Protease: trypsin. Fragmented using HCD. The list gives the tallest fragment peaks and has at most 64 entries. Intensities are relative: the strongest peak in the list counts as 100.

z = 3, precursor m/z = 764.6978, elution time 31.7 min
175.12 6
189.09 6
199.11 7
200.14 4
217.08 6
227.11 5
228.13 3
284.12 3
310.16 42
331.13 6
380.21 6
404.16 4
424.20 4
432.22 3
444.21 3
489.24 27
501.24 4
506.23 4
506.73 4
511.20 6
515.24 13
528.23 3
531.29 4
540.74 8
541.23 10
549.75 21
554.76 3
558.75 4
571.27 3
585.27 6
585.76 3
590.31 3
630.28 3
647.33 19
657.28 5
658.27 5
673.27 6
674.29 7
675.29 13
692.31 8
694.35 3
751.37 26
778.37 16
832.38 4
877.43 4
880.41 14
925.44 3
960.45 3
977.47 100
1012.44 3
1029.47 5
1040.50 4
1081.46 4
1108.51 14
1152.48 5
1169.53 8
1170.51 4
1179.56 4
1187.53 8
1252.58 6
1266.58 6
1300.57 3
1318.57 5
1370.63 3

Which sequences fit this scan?
  SENILIDHNSEYVMGWQTR, probability 99%

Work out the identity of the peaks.
175.12 -> y1 | 590.31 -> y4 | 647.33 -> y5 | 778.37 -> y6 | 877.43 -> y7 | 1040.50 -> y8 | 1370.63 -> y11 | 217.08 -> b2 | 331.13 -> b3 | 444.21 -> b4 | 1252.58 -> b11 | 189.09 -> a2

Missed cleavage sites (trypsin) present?
None present.

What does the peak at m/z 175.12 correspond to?
m/z 175.12 is y1: the last residue (R), charge 1+.